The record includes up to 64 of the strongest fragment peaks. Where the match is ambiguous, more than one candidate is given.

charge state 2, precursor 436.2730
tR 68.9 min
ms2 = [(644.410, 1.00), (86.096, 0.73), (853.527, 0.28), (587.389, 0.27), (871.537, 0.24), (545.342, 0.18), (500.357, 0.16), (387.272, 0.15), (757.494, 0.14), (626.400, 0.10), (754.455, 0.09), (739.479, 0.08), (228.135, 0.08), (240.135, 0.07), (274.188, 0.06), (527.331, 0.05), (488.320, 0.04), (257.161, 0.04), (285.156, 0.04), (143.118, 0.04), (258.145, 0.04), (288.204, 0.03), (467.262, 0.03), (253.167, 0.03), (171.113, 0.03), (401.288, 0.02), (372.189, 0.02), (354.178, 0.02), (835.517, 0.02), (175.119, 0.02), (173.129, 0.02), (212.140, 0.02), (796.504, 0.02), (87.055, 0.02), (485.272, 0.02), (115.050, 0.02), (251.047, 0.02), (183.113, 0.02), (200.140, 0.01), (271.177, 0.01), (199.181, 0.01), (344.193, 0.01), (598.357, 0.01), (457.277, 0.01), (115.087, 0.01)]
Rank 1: GGLGSIIRV (prob. 0.99)
PTMs: none
Formula: C38H70N12O11
Theoretical neutral mass: 870.5287 Da
Cleavages seen: 7 of 8
Protein match: Actin-related protein 2/3 complex subunit 5-like protein (ARPC5L, Q9BPX5)
Precursor neutral mass: 870.531 Da
Labelled peaks: 86.096 [imm. L/I], 87.055 [a2], 115.050 [b2], 143.118 [internal-GL-CO], 171.113 [internal-GL], 200.140 [a3], 228.135 [b3], 240.135 [internal-LGS-H2O], 257.161 [y2-NH3], 258.145 [internal-LGS], 274.188 [y2], 285.156 [b4], 344.193 [a5], 354.178 [b5-H2O], 372.189 [b5], 387.272 [y3], 457.277 [a6], 467.262 [b6-H2O], 485.272 [b6], 500.357 [y4], 587.389 [y5], 598.357 [b7], 626.400 [y6-H2O], 644.410 [y6], 739.479 [y7-H2O], 754.455 [b8], 757.494 [y7], 796.504 [y8-H2O], 871.537 [precursor]

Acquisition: Biological source: Homo sapiens. Sample preparation did not include digestion with a protease. The peptides were measured on Orbitrap Fusion.